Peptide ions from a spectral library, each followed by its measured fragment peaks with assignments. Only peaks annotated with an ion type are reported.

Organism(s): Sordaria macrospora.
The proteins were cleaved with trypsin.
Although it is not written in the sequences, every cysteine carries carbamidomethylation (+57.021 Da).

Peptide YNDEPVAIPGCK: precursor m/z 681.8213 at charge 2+
102.055	2	imm(E)
129.102	5	y(1)-18
136.076	43	imm(Y)
147.113	2	y(1)
169.134	4	PV-28 internal
197.128	3	PV internal
230.077	5	ND internal
245.076	3	DE internal
250.118	3	a(2)
261.087	6	b(2)-17
268.165	9	PVA internal
278.113	17	b(2)
307.142	5	y(2)
315.112	6	PGC internal
359.121	4	NDE internal
364.164	4	y(3)
376.114	6	b(3)-17
381.248	4	PVAI internal
393.140	20	b(3)
421.233	3	y(8)^2
443.206	4	y(4)-18
461.217	100	y(4)
494.187	2	a(4)
522.180	4	b(4)
574.303	9	y(5)
645.340	12	y(6)
744.410	5	y(7)
841.459	41	y(8)
952.486	2	y(9)-18
1085.528	8	y(10)
Reliability: firm

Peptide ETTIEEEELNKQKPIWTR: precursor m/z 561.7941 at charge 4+
175.119	6	y(1)
187.144	42	TI-28 internal
203.102	6	a(2)
213.087	11	b(2)-18
215.139	16	TI internal
231.097	10	b(2)
241.082	16	EE-18 internal
243.134	7	IE internal
259.093	10	EE internal
276.168	4	y(2)
314.134	5	b(3)-18
462.245	18	y(3)
575.330	9	y(4)
672.383	100	y(5)
800.479	14	y(6)
928.532	14	y(7)
1170.660	6	y(9)
1283.751	6	y(10)
1412.798	7	y(11)
1541.844	16	y(12)
1670.891	10	y(13)
1781.925	9	y(14)-18
1799.932	15	y(14)
Reliability: firm